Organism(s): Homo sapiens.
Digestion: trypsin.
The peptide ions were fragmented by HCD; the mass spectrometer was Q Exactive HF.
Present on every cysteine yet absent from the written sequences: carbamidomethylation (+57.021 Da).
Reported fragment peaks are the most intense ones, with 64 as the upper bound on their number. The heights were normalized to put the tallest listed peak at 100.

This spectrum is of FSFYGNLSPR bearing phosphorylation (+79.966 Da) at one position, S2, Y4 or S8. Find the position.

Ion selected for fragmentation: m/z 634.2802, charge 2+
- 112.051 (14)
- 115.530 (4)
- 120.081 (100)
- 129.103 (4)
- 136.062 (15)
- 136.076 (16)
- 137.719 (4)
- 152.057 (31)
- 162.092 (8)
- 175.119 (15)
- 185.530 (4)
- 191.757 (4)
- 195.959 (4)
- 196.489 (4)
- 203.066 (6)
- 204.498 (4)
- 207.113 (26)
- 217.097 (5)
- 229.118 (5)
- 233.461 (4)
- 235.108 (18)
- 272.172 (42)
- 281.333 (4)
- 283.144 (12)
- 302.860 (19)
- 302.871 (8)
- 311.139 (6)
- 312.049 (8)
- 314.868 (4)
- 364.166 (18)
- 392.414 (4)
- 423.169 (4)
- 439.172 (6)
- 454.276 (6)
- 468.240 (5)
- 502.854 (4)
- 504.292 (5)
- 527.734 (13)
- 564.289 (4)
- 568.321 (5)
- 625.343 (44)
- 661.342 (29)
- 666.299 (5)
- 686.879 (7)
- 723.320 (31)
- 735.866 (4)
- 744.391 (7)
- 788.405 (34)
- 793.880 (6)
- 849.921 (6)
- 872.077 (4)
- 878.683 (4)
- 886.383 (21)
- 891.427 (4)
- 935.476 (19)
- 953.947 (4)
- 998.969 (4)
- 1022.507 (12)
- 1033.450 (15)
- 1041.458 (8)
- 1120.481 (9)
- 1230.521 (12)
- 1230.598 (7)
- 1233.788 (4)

The location is S8: FSFYGNLS[Phospho]PR. Supporting ion data: y3 at 439.172, y5 at 666.299 and y6 at 723.320. Fit: S8, not Y4. It is S8, and not S2, that fits b2 at 235.108, y6 at 723.320 and y7 at 886.383.

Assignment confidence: almost certain
Marked peaks: [(120.08, "imm. F"), (625.34, "y6-H3PO4"), (272.17, "y2"), (788.41, "y7-H3PO4"), (723.32, "y6"), (207.11, "a2"), (886.38, "y7"), (935.48, "y8-H3PO4"), (364.17, "b3-H2O"), (235.11, "b2"), (136.08, "imm. Y"), (175.12, "y1"), (1033.45, "y8"), (1022.51, "y9-H3PO4"), (283.14, "internal FY-CO"), (1120.48, "y9"), (454.28, "y4-H3PO4"), (311.14, "internal FY"), (439.17, "y3"), (217.10, "b2-H2O"), (666.30, "y5"), (568.32, "y5-H3PO4"), (468.24, "y8-H3PO4++")]